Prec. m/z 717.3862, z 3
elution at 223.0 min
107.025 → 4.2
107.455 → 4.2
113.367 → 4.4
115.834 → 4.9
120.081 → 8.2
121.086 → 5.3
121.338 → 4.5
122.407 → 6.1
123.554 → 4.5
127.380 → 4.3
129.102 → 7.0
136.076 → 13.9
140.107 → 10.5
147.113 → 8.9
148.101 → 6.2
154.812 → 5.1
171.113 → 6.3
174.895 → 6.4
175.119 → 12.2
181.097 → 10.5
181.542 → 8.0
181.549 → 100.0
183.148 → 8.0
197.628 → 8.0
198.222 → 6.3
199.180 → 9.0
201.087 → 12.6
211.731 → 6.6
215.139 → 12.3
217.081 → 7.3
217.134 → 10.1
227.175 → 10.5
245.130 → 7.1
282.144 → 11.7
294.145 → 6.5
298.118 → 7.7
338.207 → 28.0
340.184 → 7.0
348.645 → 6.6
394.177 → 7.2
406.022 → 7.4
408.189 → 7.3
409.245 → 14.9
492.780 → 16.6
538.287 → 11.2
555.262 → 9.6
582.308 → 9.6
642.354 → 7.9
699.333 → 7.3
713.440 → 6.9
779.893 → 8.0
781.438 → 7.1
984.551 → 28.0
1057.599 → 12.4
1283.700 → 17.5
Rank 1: [Gln->pyro-Glu]-QLLAEESLPTTPFYFILGK (confidence 90%)
Mods: cyclisation to pyroglutamate on the N-terminus
Formula: C104H156N20O29
Precursor mass error: +1.0 ppm
Matched intensity: 30%
Cleavages seen: 6 of 18
Taxon: Homo sapiens
Measured neutral mass: 2149.137 Da
Order not shown by the fragments: Q1-L3, E6-L8, P9-T11, P12-G18
Peak identities: 120.081 -> F immonium, 129.102 -> y1-H2O+, 136.076 -> Y immonium, 147.113 -> y1+, 338.207 -> b3+, 408.189 -> internal PFY, 409.245 -> b4+, 492.780 -> y8++, 538.287 -> b5+, 555.262 -> internal PFYF, 642.354 -> y11++, 984.551 -> y8+, 1283.700 -> y11+

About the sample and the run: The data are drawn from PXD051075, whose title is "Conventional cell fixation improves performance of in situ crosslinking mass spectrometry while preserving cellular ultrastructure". The study's record names Escherichia coli and Homo sapiens. Sample conditions: strain: A549; material: cells; treatment: no fixation; dose: 1 mM labeling reagent; time: 30 min labeling; medium: Ham's F-12K with 10% FBS. The protein sample was treated with trypsin for digestion. Spectra were acquired by HCD fragmentation; the instrument was Orbitrap Eclipse.